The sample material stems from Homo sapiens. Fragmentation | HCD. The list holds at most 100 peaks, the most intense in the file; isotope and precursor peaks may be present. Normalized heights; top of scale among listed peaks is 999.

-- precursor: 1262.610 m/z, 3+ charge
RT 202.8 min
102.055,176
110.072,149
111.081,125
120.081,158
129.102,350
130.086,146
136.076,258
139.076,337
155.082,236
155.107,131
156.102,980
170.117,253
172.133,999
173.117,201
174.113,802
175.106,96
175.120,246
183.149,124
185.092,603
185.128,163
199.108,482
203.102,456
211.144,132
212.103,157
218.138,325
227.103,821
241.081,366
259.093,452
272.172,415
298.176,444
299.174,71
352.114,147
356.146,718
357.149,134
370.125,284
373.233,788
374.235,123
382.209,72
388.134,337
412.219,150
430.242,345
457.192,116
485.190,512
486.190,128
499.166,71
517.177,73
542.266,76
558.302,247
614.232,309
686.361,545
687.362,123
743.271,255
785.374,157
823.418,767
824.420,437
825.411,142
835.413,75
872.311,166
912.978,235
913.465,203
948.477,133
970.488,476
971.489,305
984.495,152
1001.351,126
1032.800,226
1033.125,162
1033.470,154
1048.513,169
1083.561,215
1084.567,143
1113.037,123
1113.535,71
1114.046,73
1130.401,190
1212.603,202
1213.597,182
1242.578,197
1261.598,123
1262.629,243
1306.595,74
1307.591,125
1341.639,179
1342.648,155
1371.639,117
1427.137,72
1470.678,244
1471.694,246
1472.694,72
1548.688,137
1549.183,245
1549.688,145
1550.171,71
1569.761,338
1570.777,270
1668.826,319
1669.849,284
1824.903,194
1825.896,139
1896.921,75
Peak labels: immonium E = 102.06, immonium H = 110.07, immonium F = 120.08, y(1) = 175.12, y(2) = 272.17, PEE internal = 356.15, PEE internal+i = 357.15, EEE-H2O internal = 370.13, EEE internal = 388.13, y(7)(2+) = 412.22, y(4) = 430.24, EEEE internal = 517.18, y(5) = 558.30, PEEEE internal = 614.23, y(6) = 686.36, y(6)+i = 687.36, PEEEEE internal = 743.27, y(13)(2+) = 785.37, y(7) = 823.42, y(7)+i = 824.42, y(16)(2+) = 912.98, y(17)(2+) = 948.48, y(8) = 970.49, y(8)+i = 971.49, y(19)(2+) = 1048.51, y(9) = 1083.56, y(9)+i = 1084.57, y(20)(2+) = 1113.04, y(20)(2+)+i = 1113.54, y(20)(2+)+2i = 1114.05, y(10) = 1212.60, y(10)+i = 1213.60, y(23)(2+) = 1306.60, y(11) = 1341.64, y(11)+i = 1342.65, y(25)-NH3(2+) = 1427.14, y(12) = 1470.68, y(12)+i = 1471.69, y(12)+2i = 1472.69, y(27)(2+) = 1548.69, y(27)(2+)+i = 1549.18, y(27)(2+)+2i = 1549.69, y(13) = 1569.76, y(13)+i = 1570.78, y(14) = 1668.83, y(16) = 1824.90, y(16)+i = 1825.90
Match: VFKTTIPEEEEEEEEAAGVVVEEELFHQQGTPR
Certainty: 99%
Chemical formula: C165H253N41O61 | Calculated monoisotopic mass: 3784.7956 Da | Bond coverage: 19 of 32 | Organism: Homo sapiens | Order not fixed by the main ion series: V1-I6, P7-E10, E15-A16, G18-V19, G30-T31